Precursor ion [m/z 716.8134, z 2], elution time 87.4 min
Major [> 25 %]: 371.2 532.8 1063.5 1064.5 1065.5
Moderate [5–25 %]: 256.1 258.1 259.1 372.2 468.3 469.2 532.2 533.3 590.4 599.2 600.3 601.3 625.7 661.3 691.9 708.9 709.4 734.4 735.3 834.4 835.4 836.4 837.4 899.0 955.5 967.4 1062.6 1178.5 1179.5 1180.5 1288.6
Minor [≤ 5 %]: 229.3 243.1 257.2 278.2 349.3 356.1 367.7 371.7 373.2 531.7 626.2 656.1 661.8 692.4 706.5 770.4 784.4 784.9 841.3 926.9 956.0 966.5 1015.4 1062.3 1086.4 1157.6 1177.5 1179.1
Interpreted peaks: y2 +MK at 278.2, y3 +A at 349.3, y8 at 834.4, y10 +PM at 1062.6, y10++ at 532.2, y11 +D at 1177.5, b3 +[Acetyl]-AAA at 256.1, b4 +D at 371.2, b5 +P at 468.3, b6 +M at 599.2
Suggested sequence: [Acetyl]-AAADPMPADMAAMK
Probability correct: 90%
Also possible: nothing close
Modified residues: acetylation on the N-terminus
Monoisotopic mass: 1431.6196 Da
Observed mass: 1431.612 Da

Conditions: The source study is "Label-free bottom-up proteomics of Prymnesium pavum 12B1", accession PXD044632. The sample was sourced from Prymnesium parvum. The sample: strain: 12B1; material: lyophilized cell pellet; extract: tryptic peptides (urea/SDS lysate). The protease here was trypsin. The peptide ions were fragmented by CID; the mass spectrometer was Orbitrap Fusion. Expect fragment mass errors of up to 0.5 m/z.